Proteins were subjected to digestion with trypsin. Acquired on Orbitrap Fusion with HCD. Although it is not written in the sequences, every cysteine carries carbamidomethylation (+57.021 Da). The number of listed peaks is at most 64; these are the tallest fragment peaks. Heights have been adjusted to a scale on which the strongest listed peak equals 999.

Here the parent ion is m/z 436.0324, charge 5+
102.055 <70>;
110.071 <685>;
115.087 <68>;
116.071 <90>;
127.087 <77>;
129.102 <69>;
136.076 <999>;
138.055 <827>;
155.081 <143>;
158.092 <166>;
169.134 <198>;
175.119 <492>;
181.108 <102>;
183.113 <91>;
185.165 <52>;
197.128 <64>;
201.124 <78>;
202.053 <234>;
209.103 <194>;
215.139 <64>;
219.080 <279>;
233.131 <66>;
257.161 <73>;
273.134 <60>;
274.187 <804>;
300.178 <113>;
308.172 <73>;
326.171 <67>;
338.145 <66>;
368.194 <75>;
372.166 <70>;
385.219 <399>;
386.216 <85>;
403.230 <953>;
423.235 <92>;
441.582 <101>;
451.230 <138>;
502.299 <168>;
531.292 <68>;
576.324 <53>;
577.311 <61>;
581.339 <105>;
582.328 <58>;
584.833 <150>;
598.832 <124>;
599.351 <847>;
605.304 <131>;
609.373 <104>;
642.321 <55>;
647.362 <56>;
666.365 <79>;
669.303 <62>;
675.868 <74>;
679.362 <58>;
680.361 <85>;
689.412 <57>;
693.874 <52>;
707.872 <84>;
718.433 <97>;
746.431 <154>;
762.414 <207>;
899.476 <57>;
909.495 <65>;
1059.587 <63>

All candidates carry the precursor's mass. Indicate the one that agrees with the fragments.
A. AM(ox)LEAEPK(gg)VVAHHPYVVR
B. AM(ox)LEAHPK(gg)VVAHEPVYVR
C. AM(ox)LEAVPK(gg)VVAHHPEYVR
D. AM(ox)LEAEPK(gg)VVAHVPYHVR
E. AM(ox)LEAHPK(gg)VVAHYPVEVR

E. In terms of matched b and y ions, the counts are 3 for A, 8 for B, 4 for C, 3 for D and 11 for E.

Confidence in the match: 99%
Annotated peaks:
102.055,imm. E
110.071,imm. H
136.076,imm. Y
155.081,b2-CH4SO
158.092,y1-NH3
169.134,int PV-CO
175.119,y1
181.108,int AH-CO
197.128,int PV
209.103,int AH
219.080,b2
257.161,y2-NH3
274.187,y2
300.178,y5^2
308.172,int VAH
326.171,int PVE
338.145,int EAH
372.166,int AHY
385.219,y3-H2O
403.230,y3
423.235,p-CH4SO^5
451.230,int LEAH
502.299,y4
576.324,int HPK(gg)V
581.339,y5-H2O
582.328,y5-NH3
599.351,y5
605.304,b6-CH4SO
609.373,int PK(gg)VVA
669.303,b6
707.872,b12^2
746.431,int PK(gg)VVAH
762.414,y6
899.476,y7